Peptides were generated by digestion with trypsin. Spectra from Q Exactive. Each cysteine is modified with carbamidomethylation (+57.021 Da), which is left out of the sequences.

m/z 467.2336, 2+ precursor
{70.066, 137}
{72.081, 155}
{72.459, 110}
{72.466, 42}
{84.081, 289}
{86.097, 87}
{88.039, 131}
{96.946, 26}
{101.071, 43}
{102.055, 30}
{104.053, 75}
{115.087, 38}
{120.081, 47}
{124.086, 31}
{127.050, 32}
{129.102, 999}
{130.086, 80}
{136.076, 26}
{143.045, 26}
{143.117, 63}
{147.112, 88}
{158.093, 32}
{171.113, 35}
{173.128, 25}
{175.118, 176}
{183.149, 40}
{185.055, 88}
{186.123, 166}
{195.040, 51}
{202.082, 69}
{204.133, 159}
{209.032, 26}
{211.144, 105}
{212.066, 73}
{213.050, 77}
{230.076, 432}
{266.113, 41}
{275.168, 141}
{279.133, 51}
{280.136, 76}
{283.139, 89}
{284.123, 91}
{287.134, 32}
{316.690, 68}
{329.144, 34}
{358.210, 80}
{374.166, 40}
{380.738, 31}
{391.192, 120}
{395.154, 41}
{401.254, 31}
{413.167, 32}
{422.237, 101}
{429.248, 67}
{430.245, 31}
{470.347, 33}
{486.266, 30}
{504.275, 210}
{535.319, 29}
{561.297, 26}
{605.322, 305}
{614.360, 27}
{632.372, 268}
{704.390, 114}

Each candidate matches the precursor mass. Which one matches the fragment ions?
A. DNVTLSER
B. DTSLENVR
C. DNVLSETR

Answer: A
Matching the b and y ions to the spectrum gives 7 for A, 1 for B and 5 for C.

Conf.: confident, 99%
Peak identities: 72.081 is Imm-V; 86.097 is Imm-L/I; 88.039 is a1; 102.055 is Imm-E; 158.093 is y1-17; 175.118 is y1; 202.082 is a2; 212.066 is b2-18; 213.050 is b2-17; 230.076 is b2; 287.134 is y2-17; 329.144 is b3; 374.166 is y3-17; 391.192 is y3; 413.167 is b4-17; 486.266 is y4-18; 504.275 is y4; 605.322 is y5; 704.390 is y6